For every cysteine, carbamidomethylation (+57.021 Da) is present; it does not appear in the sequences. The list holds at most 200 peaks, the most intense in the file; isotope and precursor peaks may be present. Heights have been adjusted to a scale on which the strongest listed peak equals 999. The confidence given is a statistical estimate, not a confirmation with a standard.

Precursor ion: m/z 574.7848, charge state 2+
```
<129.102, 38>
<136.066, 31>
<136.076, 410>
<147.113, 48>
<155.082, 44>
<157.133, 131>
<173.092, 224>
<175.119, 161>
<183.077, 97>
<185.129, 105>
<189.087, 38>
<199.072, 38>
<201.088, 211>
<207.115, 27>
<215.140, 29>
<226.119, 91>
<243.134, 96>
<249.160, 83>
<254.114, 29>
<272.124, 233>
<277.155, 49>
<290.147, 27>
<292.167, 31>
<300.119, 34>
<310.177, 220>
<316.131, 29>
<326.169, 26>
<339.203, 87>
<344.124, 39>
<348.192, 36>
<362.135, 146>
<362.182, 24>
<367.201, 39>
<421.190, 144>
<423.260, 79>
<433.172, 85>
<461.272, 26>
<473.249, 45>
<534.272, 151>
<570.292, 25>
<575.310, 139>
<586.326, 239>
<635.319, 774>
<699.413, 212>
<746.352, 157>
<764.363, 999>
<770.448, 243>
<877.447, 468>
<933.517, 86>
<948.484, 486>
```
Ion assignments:
y1	175.119
y2	290.147
y3	421.190
y4	534.272
y5	635.319
y6	764.363
y7	877.447
y8	948.484
b2	201.088
b3	272.124
y6-18	746.352
b2-18	183.077
b3-18	254.114
b4-18	367.201
a2	173.092
int. AL-28	157.133
int. AL	185.129
int. TI	215.140
int. LE	243.134
Match: EAALETIMDR [very strong]
Mods: none
Calculated mass: 1147.5543 Da
Explained intensity: 62%
Cleavages seen: 8 of 9
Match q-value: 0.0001
Residues whose order the peaks leave open: E1-A2

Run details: The study's record names Spodoptera frugiperda and Trichoplusia ni. Recorded for this sample: strain: High Five; material: cells; extract: tryptic peptides, high pH reversed-phase prefractionated; method: MaxQuant Andromeda peak list, HCD FTMS. The sample was digested using trypsin. Where isotope peaks gave a fragment's charge, it was converted to its singly charged m/z.